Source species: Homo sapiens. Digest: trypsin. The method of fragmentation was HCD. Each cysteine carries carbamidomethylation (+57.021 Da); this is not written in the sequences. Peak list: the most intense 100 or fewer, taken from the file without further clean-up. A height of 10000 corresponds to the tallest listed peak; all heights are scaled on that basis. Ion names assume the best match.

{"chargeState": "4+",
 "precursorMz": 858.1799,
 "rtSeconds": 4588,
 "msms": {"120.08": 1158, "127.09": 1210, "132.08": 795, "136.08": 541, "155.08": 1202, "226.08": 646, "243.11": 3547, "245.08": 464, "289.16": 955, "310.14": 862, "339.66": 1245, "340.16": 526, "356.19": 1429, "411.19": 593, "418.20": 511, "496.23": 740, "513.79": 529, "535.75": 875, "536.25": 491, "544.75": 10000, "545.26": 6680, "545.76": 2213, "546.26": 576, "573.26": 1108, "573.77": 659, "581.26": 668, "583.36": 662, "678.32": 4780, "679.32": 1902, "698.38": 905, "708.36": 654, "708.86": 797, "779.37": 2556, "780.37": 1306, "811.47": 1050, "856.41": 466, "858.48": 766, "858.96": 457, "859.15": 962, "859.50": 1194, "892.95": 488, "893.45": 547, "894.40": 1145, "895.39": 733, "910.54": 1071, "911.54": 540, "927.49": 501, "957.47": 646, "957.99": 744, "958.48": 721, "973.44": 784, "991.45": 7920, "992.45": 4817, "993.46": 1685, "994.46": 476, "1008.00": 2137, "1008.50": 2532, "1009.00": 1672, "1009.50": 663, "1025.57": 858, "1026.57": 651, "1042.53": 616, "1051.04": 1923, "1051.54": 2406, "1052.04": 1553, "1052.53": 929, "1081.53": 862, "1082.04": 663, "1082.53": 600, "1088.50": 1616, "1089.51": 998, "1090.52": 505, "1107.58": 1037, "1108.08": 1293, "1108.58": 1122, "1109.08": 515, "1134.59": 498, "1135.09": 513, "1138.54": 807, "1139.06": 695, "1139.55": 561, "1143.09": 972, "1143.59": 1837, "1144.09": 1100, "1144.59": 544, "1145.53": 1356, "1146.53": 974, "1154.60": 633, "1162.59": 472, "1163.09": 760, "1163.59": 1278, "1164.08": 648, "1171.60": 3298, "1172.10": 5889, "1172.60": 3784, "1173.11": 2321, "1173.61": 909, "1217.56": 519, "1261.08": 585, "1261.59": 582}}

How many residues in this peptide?
Residue count: 31.

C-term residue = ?
Arginine, symbol R.

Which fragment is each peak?
289.16 = y3 +GGR, 418.20 = y4 +E, 581.26 = y5 +Y, 678.32 = y6 +P, 339.66 = y6++, 779.37 = y7 +T, 894.40 = y8 +D, 991.45 = y9 +P, 496.23 = y9++, 1088.50 = y10 +P, 544.75 = y10++, 1145.53 = y11 +G, 573.26 = y11++, 892.95 = y17++, 957.47 = y18++ +E, 1008.00 = y19++ +T, 1081.53 = y20++ +F, 1138.54 = y21++ +N, 243.11 = b2 +NQ, 356.19 = b3 +I, 583.36 = b5 +KV, 698.38 = b6 +D, 811.47 = b7 +L, 910.54 = b8 +V, 1025.57 = b9 +D, 1154.60 = b10 +E, 708.36 = b12++ +NF, 1051.04 = b18++, 1107.58 = b19++ +I, 1143.09 = b20++ +A, 1171.60 = b21++ +G, 973.44 = y9-H2O, 535.75 = y10-H2O++, 226.08 = b2-NH3, 1042.53 = b18-NH3++, 1162.59 = b21-H2O++, 1163.09 = b21-NH3++, 127.09 = internal GP-CO, 155.08 = internal GP, 245.08 = internal DE, 310.14 = internal PPD, 411.19 = internal PPDT, 120.08 = imm F, 136.08 = imm Y, 536.25 = y10-H2O++ iso1, 545.26 = y10++ iso1, 545.76 = y10++ iso2, 546.26 = y10++ iso3, 573.77 = y11++ iso1, 679.32 = y6 iso1, 708.86 = b12++ iso1, 780.37 = y7 iso1, 893.45 = y17++ iso1, 895.39 = y8 iso1, 911.54 = b8 iso1, 992.45 = y9 iso1, 993.46 = y9 iso2, 994.46 = y9 iso3, 1008.50 = y19++ iso1, 1009.00 = y19++ iso2, 1009.50 = y19++ iso3, 1026.57 = b9 iso1, 1051.54 = b18++ iso1, 1052.04 = b18++ iso2, 1052.53 = b18++ iso3, 1082.04 = y20++ iso1, 1089.51 = y10 iso1, 1108.08 = b19++ iso1, 1108.58 = b19++ iso2, 1109.08 = b19++ iso3, 1143.59 = b20++ iso1, 1144.09 = b20++ iso2, 1144.59 = b20++ iso3, 1146.53 = y11 iso1, 1163.59 = b21-NH3++ iso1, 1172.10 = b21++ iso1, 1172.60 = b21++ iso2, 1173.11 = b21++ iso3

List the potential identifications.
- NQIKVDLVDENFTELRGEIAGPPDTPYEGGR | 99%